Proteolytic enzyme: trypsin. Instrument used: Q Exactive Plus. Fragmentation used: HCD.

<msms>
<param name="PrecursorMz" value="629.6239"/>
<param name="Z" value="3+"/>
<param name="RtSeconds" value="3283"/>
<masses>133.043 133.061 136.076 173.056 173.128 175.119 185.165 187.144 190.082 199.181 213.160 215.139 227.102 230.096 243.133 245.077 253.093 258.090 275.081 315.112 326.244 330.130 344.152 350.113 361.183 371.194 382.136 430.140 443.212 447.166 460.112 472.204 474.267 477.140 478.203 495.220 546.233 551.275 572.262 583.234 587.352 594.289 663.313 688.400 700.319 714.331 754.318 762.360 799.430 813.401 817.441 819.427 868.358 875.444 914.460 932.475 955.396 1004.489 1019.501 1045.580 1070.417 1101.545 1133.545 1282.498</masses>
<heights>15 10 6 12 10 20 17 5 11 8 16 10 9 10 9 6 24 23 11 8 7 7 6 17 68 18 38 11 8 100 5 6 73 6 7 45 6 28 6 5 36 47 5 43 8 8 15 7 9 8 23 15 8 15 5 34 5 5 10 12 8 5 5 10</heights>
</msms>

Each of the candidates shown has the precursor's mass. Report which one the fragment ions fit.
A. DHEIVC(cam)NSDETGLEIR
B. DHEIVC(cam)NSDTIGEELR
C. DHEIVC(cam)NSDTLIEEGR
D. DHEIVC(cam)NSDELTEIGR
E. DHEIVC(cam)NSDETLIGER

E. The counts of b and y ions that match are 16 for A, 14 for B, 15 for C, 16 for D and 18 for E.

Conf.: 0.99
Fragment assignments: 175.119 y1 | 361.183 y3 | 474.267 y4 | 587.352 y5 | 688.400 y6 | 817.441 y7 | 932.475 y8 | 1019.501 y9 | 1133.545 y10 | 253.093 b2 | 382.136 b3 | 495.220 b4 | 594.289 b5 | 754.318 b6 | 868.358 b7 | 955.396 b8 | 478.203 b8²⁺ | 1070.417 b9 | 799.430 y7-H2O | 914.460 y8-H2O | 1282.498 b11-H2O | 185.165 int IV-CO | 187.144 int TL-CO | 213.160 int IV | 215.139 int TL | 243.133 int EI | 245.077 int DE | 275.081 int C(cam)N | 477.140 int C(cam)NSD | 133.043 imm. C(cam)